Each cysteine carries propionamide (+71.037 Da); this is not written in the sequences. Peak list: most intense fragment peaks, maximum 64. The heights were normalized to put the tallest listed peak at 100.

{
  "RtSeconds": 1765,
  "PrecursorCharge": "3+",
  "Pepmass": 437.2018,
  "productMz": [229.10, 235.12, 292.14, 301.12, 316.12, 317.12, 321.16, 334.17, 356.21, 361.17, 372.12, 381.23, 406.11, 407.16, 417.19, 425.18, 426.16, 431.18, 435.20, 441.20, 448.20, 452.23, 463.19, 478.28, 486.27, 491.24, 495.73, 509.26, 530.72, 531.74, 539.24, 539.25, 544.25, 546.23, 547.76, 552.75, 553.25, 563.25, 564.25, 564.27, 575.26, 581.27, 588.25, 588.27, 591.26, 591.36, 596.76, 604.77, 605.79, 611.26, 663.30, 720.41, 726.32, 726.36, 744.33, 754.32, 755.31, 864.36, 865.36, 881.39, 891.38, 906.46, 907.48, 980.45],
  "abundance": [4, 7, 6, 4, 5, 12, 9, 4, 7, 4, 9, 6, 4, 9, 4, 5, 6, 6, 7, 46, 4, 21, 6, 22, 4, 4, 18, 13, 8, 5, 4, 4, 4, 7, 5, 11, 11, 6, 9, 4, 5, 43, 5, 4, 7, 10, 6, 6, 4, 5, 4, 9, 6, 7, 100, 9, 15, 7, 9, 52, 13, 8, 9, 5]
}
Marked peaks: 744.33 = y5; 881.39 = y6; 441.20 = y6++; 581.27 = y4; 452.23 = y3; 321.16 = y2-NH3; 407.16 = internal-YEN; 564.25 = y4-NH3; 435.20 = y3-NH3; 864.36 = y6-NH3; 604.77 = y9++; 563.25 = y4-H2O; 726.32 = y5-H2O; 547.76 = y8++; 980.45 = y7; 229.10 = internal-NN; 539.24 = y8-NH3++
Call: TNNVHYENYR (0.99)
Molecular formula: C56H80N18O19
Precursor mass error: -0.9 ppm
Matched intensity: 50%
Backbone bonds with an ion: 7 of 9
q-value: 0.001
Protein: Septin-7 (SEPTIN7, Q16181)
Protein positions: 301-310
Neutral mass: 1308.584 Da
Specificity: one end was not made by the enzyme
Residues the ladder does not order: N8-R10

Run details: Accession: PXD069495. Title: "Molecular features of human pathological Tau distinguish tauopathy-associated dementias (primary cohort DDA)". Derived from Homo sapiens. Conditions of this sample: material: cerebral cortex; clinical group: Alzheimer disease; extract: sarkosyl-insoluble fraction. Proteolysis: trypsin. Spectrometer: timsTOF Pro.